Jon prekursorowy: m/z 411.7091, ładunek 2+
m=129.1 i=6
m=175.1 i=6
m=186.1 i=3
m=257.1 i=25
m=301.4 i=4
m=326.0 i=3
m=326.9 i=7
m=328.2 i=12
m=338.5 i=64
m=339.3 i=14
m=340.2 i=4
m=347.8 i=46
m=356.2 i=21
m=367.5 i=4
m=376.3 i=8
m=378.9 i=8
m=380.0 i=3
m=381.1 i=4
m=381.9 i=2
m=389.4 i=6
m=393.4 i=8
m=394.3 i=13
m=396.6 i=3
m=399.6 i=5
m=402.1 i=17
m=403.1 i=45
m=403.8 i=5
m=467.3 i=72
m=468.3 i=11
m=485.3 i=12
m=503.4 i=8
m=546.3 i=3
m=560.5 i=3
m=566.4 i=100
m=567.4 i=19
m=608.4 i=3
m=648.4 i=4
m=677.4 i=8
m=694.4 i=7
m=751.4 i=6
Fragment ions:
- 175.1: y_1
- 467.3: y_3
- 566.4: y_4
- 694.4: y_5
- 347.8: y_5^2+
- 751.4: y_6
- 376.3: y_6^2+
- 129.1: b_2
- 257.1: b_3
- 356.2: b_4
- 485.3: b_5
- 648.4: b_6
- 677.4: y_5-NH3
- 328.2: a_4
- 403.1: prec-H2O^2+
- 567.4: y_4 13C
Assignment: AGQVEYR
How sure: 0.99
Modifications: none
Chemical formula: C35H55N11O12
Monoisotopic mass: 821.4032 Da
Precursor mass error: +0.6 ppm
Intensity explained: 66%
Precursor neutral mass: 821.404 Da
Residues whose order the peaks leave open: none

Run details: The protease used was trypsin. The instrument was LTQ Orbitrap Velos, and the fragmentation method was CID. Low-resolution MS/MS; allow 0.5 m/z on fragment masses.